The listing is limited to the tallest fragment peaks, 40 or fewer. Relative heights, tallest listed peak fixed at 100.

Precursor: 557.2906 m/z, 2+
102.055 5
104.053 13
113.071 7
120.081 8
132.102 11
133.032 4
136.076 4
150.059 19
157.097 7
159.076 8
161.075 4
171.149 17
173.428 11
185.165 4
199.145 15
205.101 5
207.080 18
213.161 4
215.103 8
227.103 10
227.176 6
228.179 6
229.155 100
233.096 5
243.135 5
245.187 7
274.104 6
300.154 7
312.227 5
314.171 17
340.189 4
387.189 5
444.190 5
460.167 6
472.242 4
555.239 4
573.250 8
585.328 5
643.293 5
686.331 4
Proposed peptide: VDVVDDPELL (80%)
Neutral mass: 1112.567 Da
Interpreted peaks: 132.102: y1, 245.187: y2, 215.103: b2, 314.171: b3, 643.293: b6, 227.176: y2-H2O, 102.055: immonium E

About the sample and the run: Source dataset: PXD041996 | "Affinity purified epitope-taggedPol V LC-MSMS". This sample is of Arabidopsis thaliana origin. Sample conditions: strain: T87 cell line; material: cultured cells; genotype: stably expressing 3xFLAG-10xHis-NRPE1 and GFP; extract: anti-FLAG affinity purified Pol V complex; medium: JPL3 medium. Digestion: trypsin. MS/MS on Q Exactive, fragmentation by HCD.